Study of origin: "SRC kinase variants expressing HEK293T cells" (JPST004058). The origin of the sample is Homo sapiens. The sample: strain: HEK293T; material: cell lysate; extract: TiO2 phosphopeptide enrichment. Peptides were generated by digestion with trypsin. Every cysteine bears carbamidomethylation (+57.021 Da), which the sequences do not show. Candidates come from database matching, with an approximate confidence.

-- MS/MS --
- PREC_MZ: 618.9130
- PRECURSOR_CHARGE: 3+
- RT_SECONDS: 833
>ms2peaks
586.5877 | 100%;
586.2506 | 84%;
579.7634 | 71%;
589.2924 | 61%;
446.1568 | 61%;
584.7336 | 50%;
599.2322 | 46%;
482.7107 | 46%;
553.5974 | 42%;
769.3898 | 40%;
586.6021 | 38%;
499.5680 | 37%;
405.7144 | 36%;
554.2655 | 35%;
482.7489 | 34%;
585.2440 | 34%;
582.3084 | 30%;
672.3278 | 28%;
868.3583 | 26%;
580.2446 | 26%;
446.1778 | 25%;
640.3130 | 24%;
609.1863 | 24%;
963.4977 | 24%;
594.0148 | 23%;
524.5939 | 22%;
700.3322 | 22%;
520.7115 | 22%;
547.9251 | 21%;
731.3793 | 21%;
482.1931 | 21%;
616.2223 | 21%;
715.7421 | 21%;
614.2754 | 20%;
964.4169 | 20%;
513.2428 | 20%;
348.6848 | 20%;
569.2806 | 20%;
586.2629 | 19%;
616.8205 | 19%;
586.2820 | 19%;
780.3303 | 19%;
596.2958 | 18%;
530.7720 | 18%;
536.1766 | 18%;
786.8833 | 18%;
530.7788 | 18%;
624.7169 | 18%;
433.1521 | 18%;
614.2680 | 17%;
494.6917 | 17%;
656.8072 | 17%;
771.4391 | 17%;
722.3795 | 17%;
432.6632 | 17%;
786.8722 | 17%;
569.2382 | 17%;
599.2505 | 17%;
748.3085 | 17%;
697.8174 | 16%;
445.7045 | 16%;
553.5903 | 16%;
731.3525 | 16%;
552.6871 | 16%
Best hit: KHS[Phospho]PS[Phospho]PPPPT[Phospho]PTESR
Posterior probability: 0.95
Other candidates: none
PTMs: phosphorylation on S3, phosphorylation on S5 and phosphorylation on T10 | Molecular formula: C70H114N21O32P3 | Precursor error: +1.1 ppm | Intensity explained: 43% | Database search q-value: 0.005 | Protein match: SWI/SNF complex subunit SMARCC1 (SMARCC1, Q92922) | Precursor neutral mass: 1853.717 Da | Order not fixed by the main ion series: K1-S3, P4-S5, P9-T10, P11-R15
Labelled peaks: precursor-H3PO4^3+ 13C = 586.5877; precursor-H3PO4^3+ = 586.2506; y10^2+ = 579.7634; y5 = 589.2924; b7^2+ = 446.1568; b10-H3PO4^2+ = 584.7336; b5-H3PO4 = 599.2322; y8^2+ = 482.7107; y7-H3PO4 = 769.3898; y6-H3PO4 = 672.3278; y9-H3PO4 = 963.4977; y11-H3PO4^2+ = 614.2754; y8 = 964.4169; y10-H3PO4^2+ = 530.7720; b10-H2O^2+ = 624.7169; b3 = 433.1521; b8^2+ = 494.6917; b13-H3PO4^2+ = 748.3085; b8-H3PO4^2+ = 445.7045